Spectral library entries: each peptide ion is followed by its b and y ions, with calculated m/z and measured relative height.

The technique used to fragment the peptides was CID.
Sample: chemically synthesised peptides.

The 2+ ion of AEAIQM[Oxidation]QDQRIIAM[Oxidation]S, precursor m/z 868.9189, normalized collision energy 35
253.085, 3 = y2;
272.124, 2 = b3;
324.122, 24 = y3;
385.208, 2 = b4;
437.206, 7 = y4;
475.242, 1 = y8^2;
513.267, 2 = b5;
539.271, 1 = y9^2;
550.291, 5 = y5;
594.277, 10 = b10^2;
612.789, 1 = y10^2;
650.819, 20 = b11^2;
660.302, 5 = b6;
676.818, 6 = y11^2;
706.392, 9 = y6;
707.361, 20 = b12^2;
733.361, 5 = y12^2;
742.880, 27 = b13^2;
768.879, 2 = y13^2;
788.361, 4 = b7;
816.398, 83 = b14^2;
833.400, 1 = y14^2;
834.450, 8 = y7;
903.388, 7 = b8;
949.477, 5 = y8;
1031.446, 5 = b9;
1077.536, 6 = y9;
1187.547, 11 = b10;
1224.571, 8 = y10;
1300.631, 30 = b11;
1352.630, 6 = y11;
1413.715, 100 = b12;
1465.714, 1 = y12;
1484.753, 28 = b13;
1536.751, 1 = y13

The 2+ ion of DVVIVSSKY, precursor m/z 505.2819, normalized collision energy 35
182.081, 35 = y1;
215.103, 8 = b2;
292.158, 1 = y5^2;
310.176, 2 = y2;
314.171, 10 = b3;
397.208, 5 = y3;
398.234, 3 = y7^2;
414.745, 23 = b8^2;
427.255, 12 = b4;
484.240, 9 = y4;
526.324, 13 = b5;
583.309, 12 = y5;
613.356, 5 = b6;
696.393, 13 = y6;
700.388, 6 = b7;
795.461, 11 = y7;
828.483, 100 = b8

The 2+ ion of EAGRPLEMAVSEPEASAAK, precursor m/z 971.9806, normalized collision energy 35
289.187, 2 = y3;
376.219, 7 = y4;
414.210, 7 = b4;
445.217, 1 = y9^2;
447.256, 14 = y5;
478.237, 2 = b9^2;
511.262, 1 = b5;
527.771, 5 = b10^2;
530.269, 1 = y11^2;
571.287, 1 = b11^2;
576.299, 2 = y6;
624.346, 5 = b6;
635.808, 1 = b12^2;
660.311, 1 = y13^2;
673.352, 60 = y7;
684.335, 1 = b13^2;
748.856, 2 = b14^2;
753.389, 15 = b7;
765.379, 1 = y15^2;
784.375, 5 = b15^2;
802.394, 6 = y8;
827.891, 2 = b16^2;
843.430, 2 = y16^2;
863.409, 2 = b17^2;
871.941, 8 = y17^2;
884.429, 7 = b8;
889.426, 27 = y9;
898.928, 5 = b18^2;
955.467, 14 = b9;
988.495, 6 = y10;
1054.535, 38 = b10;
1059.532, 6 = y11;
1141.567, 16 = b11;
1190.572, 15 = y12;
1270.610, 100 = b12;
1319.615, 4 = y13;
1367.662, 3 = b13;
1496.705, 19 = b14;
1529.752, 14 = y15;
1567.742, 11 = b15;
1654.774, 5 = b16;
1725.811, 11 = b17;
1796.848, 9 = b18;
1813.911, 1 = y18

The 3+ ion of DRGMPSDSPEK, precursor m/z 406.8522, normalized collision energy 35
147.113, 7 = y1;
165.082, 1 = b3^2;
187.108, 1 = y3^2;
230.602, 17 = b4^2;
230.624, 17 = y4^2;
272.135, 3 = b2;
276.155, 1 = y2;
279.129, 15 = b5^2;
288.137, 10 = y5^2;
322.645, 69 = b6^2;
329.157, 24 = b3;
331.653, 3 = y6^2;
373.208, 25 = y3;
380.158, 90 = b7^2;
380.180, 90 = y7^2;
423.674, 18 = b8^2;
445.700, 16 = y8^2;
460.197, 100 = b4;
460.240, 100 = y4;
536.722, 11 = b10^2;
552.261, 28 = y10^2;
557.250, 74 = b5;
575.267, 30 = y5;
644.282, 8 = b6;
662.299, 11 = y6;
759.309, 16 = b7;
759.352, 16 = y7;
846.341, 1 = b8

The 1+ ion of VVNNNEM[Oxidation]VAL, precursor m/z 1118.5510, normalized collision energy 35
313.187, 1 = b3;
427.230, 2 = b4;
449.243, 2 = y4;
541.273, 5 = b5;
578.285, 1 = y5;
670.315, 14 = b6;
692.328, 3 = y6;
806.371, 5 = y7;
817.351, 24 = b7;
916.419, 78 = b8;
920.414, 29 = y8;
987.456, 100 = b9;
1019.483, 2 = y9

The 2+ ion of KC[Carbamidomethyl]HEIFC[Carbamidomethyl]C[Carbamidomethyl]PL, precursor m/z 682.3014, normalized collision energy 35
229.155, 36 = y2;
289.133, 4 = b2;
389.185, 43 = y3;
408.197, 1 = b6^2;
426.192, 6 = b3;
488.212, 3 = b7^2;
538.239, 2 = y8^2;
549.216, 20 = y4;
555.234, 16 = b4;
568.228, 31 = b8^2;
616.754, 42 = b9^2;
618.254, 1 = y9^2;
668.318, 82 = b5;
696.284, 17 = y5;
809.368, 12 = y6;
815.387, 43 = b6;
938.411, 7 = y7;
975.418, 48 = b7;
1075.470, 10 = y8;
1135.448, 100 = b8;
1232.501, 1 = b9;
1235.501, 5 = y9

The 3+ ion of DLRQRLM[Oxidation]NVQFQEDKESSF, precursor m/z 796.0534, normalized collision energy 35
229.118, 1 = b2;
253.118, 2 = y2;
257.143, 1 = b4^2;
299.148, 1 = y5^2;
335.193, 1 = b5^2;
340.150, 1 = y3;
356.661, 1 = y6^2;
385.219, 2 = b3;
391.735, 1 = b6^2;
421.182, 1 = y7^2;
465.253, 2 = b7^2;
469.193, 1 = y4;
485.212, 1 = y8^2;
513.278, 1 = b4;
522.274, 4 = b8^2;
571.809, 5 = b9^2;
597.288, 13 = y5;
622.775, 1 = y10^2;
635.838, 20 = b10^2;
669.379, 4 = b5;
672.309, 2 = y11^2;
709.372, 21 = b11^2;
712.315, 34 = y6;
729.331, 12 = y12^2;
773.401, 31 = b12^2;
782.463, 1 = b6;
837.923, 33 = b13^2;
841.357, 4 = y7;
895.436, 100 = b14^2;
929.499, 2 = b7;
937.441, 2 = y15^2;
959.484, 32 = b15^2;
969.416, 4 = y8;
1001.470, 3 = y16^2;
1024.005, 13 = b16^2;
1043.542, 1 = b8;
1067.521, 2 = b17^2;
1079.521, 2 = y17^2;
1111.037, 1 = b18^2;
1116.484, 5 = y9;
1142.610, 1 = b9;
1244.543, 1 = y10;
1270.668, 1 = b10;
1343.611, 1 = y11;
1417.737, 1 = b11;
1457.654, 1 = y12;
1545.795, 1 = b12;
1604.690, 1 = y13;
1717.774, 1 = y14